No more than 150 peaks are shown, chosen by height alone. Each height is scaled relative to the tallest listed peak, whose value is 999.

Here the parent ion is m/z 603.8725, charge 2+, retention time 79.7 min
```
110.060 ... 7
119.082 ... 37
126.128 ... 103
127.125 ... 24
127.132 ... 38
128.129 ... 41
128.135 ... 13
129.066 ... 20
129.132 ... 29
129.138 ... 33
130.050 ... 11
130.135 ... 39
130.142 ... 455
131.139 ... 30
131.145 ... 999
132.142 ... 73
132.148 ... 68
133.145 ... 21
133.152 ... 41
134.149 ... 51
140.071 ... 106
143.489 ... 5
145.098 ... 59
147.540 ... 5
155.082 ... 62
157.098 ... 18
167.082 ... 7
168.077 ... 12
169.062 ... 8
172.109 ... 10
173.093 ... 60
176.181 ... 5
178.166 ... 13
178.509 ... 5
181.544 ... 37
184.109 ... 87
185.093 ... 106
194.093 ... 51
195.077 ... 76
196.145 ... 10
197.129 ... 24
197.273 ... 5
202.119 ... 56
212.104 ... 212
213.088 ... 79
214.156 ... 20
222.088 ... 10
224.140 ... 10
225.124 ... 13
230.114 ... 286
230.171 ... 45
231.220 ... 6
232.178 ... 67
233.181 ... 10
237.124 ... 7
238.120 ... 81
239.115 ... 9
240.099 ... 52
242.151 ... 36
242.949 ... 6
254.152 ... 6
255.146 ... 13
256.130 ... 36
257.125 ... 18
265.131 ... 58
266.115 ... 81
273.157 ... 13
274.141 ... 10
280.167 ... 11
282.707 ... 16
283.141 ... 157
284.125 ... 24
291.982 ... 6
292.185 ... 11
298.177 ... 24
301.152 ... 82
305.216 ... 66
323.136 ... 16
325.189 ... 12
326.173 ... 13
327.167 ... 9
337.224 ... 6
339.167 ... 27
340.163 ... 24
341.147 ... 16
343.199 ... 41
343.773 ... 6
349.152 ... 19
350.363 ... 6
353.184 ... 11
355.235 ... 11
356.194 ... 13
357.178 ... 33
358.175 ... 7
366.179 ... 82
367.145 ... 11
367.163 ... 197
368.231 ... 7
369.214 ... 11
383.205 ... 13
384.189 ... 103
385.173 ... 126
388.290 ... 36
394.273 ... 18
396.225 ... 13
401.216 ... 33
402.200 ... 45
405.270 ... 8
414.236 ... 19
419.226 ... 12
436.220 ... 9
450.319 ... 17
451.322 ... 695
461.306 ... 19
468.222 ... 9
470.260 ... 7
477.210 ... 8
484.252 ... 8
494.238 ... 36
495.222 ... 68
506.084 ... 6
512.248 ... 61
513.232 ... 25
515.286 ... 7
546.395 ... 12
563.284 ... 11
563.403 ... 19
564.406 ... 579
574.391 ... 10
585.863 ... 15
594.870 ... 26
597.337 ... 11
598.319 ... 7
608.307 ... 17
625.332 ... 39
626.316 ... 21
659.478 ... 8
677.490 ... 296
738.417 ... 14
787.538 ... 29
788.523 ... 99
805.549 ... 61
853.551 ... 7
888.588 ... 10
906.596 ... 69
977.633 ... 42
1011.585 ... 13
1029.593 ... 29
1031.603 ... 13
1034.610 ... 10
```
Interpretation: QTATQLLK[TMTpro] 99%
Elemental formula: C47[13C]7H96N12[15N]2O16
Calculated monoisotopic mass: 1205.7304 Da
Share of listed intensity explained: 72%
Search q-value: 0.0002
Protein: Large ribosomal subunit protein eL8 (Rpl7a, P12970)
Observed mass: 1205.730 Da
Order not fixed by the main ion series: Q1-T2
Explained peaks:
y1: 451.32
y2: 564.41
y3: 677.49
y4: 805.55
y5: 906.60
y6: 977.63
b2: 230.11
b3: 301.15
b4: 402.20
y2-H2O: 546.40
y3-H2O: 659.48
y4-H2O: 787.54
y4-NH3: 788.52
y5-H2O: 888.59
b2-H2O: 212.10
b2-NH3: 213.09
b3-H2O: 283.14
b3-NH3: 284.13
b4-H2O: 384.19
b4-NH3: 385.17
b5-H2O: 512.25
b5-NH3: 513.23
b6-H2O: 625.33
b6-NH3: 626.32
b7-H2O: 738.42
a2: 202.12
a3: 273.16
p-H2O++: 594.87
int TA-CO: 145.10
int TA-H2O: 155.08
int TA: 173.09
int QL-CO: 214.16
int QL: 242.15
int TAT-H2O: 256.13
int TAT: 274.14
int TQL-H2O: 325.19
int TQL: 343.20
int QLL: 355.24
int ATQL: 414.24
tag ion: 305.22
reporter: 126.13
reporter: 127.13
reporter: 127.13
reporter: 128.13
reporter: 128.14
reporter: 129.13
reporter: 129.14
reporter: 130.14
reporter: 130.14
reporter: 131.14
reporter: 131.15
reporter: 132.14
reporter: 132.15
reporter: 133.15
reporter: 133.15
reporter: 134.15

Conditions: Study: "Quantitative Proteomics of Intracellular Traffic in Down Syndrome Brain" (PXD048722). The sample material stems from Mus musculus. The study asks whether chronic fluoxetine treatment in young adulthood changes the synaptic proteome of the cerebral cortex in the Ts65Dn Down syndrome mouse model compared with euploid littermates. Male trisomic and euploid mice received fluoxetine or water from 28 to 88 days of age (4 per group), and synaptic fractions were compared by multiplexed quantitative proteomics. Proteolytic enzyme: trypsin. Acquired on Orbitrap Fusion.